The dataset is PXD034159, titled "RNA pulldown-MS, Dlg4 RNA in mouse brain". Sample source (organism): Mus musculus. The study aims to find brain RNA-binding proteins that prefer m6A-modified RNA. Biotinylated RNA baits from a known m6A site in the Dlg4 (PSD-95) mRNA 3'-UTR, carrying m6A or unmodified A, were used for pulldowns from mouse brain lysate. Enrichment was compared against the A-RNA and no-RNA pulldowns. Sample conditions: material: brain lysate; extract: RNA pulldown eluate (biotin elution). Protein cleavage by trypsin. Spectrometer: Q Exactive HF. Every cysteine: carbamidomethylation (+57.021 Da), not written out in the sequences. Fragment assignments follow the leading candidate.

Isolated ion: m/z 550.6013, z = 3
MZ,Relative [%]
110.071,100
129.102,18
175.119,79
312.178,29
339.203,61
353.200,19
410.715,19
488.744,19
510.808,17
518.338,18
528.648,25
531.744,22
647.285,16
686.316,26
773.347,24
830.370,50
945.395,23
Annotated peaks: y1 = 175.12, y2 = 312.18, y6 = 686.32, y7 = 773.35, y8 = 830.37, y9 = 945.40, b5++ = 353.20, b6++ = 410.72, immonium H = 110.07
Sequences that fit: {"KRPWHDGSGTSEHR": "probable, 90%"}
Mods: none; Share of listed intensity explained: 65%; Backbone bonds with an ion: 6 of 13; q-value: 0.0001; Source protein: pre-mRNA 3' end processing protein WDR33 (Wdr33, Q8K4P0); Position in protein: 1226-1239; Precursor neutral mass: 1648.782 Da; Residues whose order the peaks leave open: K1-H5, G9-E12